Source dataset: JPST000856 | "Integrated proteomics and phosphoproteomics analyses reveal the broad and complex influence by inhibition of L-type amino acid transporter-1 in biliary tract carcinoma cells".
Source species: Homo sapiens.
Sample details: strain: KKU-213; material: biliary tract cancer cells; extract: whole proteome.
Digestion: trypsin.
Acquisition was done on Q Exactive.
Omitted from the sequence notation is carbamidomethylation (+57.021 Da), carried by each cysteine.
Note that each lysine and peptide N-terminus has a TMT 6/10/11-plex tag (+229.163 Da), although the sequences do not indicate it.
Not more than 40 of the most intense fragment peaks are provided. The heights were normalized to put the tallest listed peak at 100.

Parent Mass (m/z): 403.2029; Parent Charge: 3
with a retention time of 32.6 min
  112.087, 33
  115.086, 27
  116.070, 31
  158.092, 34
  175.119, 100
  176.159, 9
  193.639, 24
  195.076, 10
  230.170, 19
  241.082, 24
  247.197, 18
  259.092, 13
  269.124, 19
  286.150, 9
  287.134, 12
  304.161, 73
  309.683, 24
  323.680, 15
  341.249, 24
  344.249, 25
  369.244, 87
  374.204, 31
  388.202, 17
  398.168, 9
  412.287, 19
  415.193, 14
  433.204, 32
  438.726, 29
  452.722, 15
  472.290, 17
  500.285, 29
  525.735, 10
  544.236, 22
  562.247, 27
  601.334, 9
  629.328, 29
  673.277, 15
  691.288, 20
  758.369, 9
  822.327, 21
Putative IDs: {"RMEEEER": 0.99}
Chemical formula: C45[13C]4H83N14[15N]O18S | Theoretical neutral mass: 1206.5866 Da | Mass error: +0.2 ppm | Intensity explained: 60% | Order not fixed by the main ion series: none
Interpreted peaks: 175.119 -> y1, 304.161 -> y2, 433.204 -> y3, 562.247 -> y4, 691.288 -> y5, 822.327 -> y6, 193.639 -> b1(2+), 323.680 -> b3(2+), 388.202 -> b4(2+), 452.722 -> b5(2+), 158.092 -> y1-17, 286.150 -> y2-18, 287.134 -> y2-17, 415.193 -> y3-18, 544.236 -> y4-18, 673.277 -> y5-18, 500.285 -> b2-17, 629.328 -> b3-17, 758.369 -> b4-17, 241.082 -> internal EE-18, 259.092 -> internal EE, 112.087 -> immonium R-17, 230.170 -> whole tag